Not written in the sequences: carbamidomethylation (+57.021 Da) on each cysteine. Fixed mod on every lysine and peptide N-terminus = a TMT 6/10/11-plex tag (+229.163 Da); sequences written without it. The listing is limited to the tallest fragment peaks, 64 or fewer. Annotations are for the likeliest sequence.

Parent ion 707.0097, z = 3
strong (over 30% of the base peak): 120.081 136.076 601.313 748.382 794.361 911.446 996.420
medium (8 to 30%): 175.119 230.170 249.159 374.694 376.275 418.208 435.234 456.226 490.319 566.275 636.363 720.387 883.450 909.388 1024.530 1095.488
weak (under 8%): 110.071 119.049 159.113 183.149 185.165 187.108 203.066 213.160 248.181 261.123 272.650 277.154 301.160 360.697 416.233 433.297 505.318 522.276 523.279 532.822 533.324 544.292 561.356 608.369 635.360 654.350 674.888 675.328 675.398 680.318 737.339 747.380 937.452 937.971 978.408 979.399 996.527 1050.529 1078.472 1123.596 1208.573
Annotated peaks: [(175.12, "y1 +R"), (435.23, "y3 +PY"), (566.28, "y4 +M"), (680.32, "y5 +N"), (737.34, "y6 +G"), (794.36, "y7 +G"), (909.39, "y8 +D"), (996.42, "y9 +S"), (1095.49, "y10 +V"), (1208.57, "y11 +I"), (416.23, "b2 +GE"), (544.29, "b3 +Q"), (601.31, "b4 +G"), (748.38, "b5 +F"), (911.45, "b6 +Y"), (1024.53, "b7 +I"), (1123.60, "b8 +V"), (418.21, "y3-NH3"), (978.41, "y9-H2O"), (979.40, "y9-NH3"), (720.39, "a5"), (883.45, "a6"), (996.53, "a7"), (159.11, "int(VS-CO)"), (185.17, "int(IV-CO)"), (187.11, "int(VS)"), (203.07, "int(SD)"), (213.16, "int(IV)"), (249.16, "int(YI-CO)"), (261.12, "int(PY)"), (277.15, "int(YI)"), (120.08, "imm F"), (136.08, "imm Y"), (230.17, "tag ion")]
Top hit: GEQGFYIVSDGGNMPYR
Match confidence: 0.99
Calculated monoisotopic mass: 2118.0043 Da; Share of listed intensity explained: 81%; Bonds covered: 14 of 16; Protein: Multifunctional fusion protein (nuoB, A0ABX6NNN2); Position in protein: 733-749; Order taken from the database: G1-E2, P15-Y16

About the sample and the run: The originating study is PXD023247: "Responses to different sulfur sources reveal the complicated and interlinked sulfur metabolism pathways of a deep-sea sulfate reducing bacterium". The sample derives from Oceanidesulfovibrio marinus. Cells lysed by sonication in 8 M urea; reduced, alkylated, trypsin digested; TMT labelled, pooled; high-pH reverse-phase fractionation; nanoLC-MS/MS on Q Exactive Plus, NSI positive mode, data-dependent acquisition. Conditions of this sample: run type: fraction series; strain: CS1; material: cells. The protease used was trypsin. Run on Q Exactive Plus, fragmented with HCD.